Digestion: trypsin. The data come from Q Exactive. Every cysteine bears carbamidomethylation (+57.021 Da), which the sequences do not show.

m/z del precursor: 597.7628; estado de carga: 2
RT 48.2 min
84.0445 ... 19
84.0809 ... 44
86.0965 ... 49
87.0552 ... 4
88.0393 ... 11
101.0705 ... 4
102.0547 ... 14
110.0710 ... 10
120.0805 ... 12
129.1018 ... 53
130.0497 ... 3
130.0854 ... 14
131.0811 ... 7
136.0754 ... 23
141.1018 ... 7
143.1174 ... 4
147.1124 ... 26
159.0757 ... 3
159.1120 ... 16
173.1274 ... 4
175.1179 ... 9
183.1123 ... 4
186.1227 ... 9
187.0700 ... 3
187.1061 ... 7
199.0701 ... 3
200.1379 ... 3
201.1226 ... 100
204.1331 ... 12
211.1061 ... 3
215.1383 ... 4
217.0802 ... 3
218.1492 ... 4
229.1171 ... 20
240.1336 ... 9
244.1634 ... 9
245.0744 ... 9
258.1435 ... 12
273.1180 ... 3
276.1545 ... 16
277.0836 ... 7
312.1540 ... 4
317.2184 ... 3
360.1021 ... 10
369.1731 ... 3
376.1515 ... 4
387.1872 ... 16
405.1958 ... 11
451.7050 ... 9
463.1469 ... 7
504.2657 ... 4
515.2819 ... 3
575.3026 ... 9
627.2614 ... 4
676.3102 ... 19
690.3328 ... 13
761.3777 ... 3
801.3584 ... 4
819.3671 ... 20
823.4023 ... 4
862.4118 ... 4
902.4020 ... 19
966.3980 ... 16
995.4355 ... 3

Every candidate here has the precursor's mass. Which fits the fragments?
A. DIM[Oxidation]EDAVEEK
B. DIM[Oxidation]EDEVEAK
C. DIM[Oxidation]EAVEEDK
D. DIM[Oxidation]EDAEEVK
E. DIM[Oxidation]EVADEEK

Option A: DIM[Oxidation]EDAVEEK. Count the b and y ions that match: 10 for A, 8 for B, 6 for C, 8 for D and 8 for E.

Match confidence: 0.99
Fragment assignments:
201.1226  a2
129.1018  y1-18
86.0965  L/I immonium
84.0809  K-17 immonium
147.1124  y1
819.3671  y7
229.1171  b2
84.0445  E-18 immonium
902.4020  y8-64
387.1872  y3-18
276.1545  y2
966.3980  y8
130.0854  y1-17
102.0547  E immonium
690.3328  y6
258.1435  y2-18
88.0393  a1
405.1958  y3
245.0744  int ED
575.3026  y5
277.0836  int M[Oxidation]E
463.1469  int M[Oxidation]EDA
312.1540  b3-64
376.1515  b3
504.2657  y4
801.3584  y7-18
627.2614  b6-64
217.0802  int ED-28
159.0757  int DA-28
211.1061  b2-18
187.0700  int DA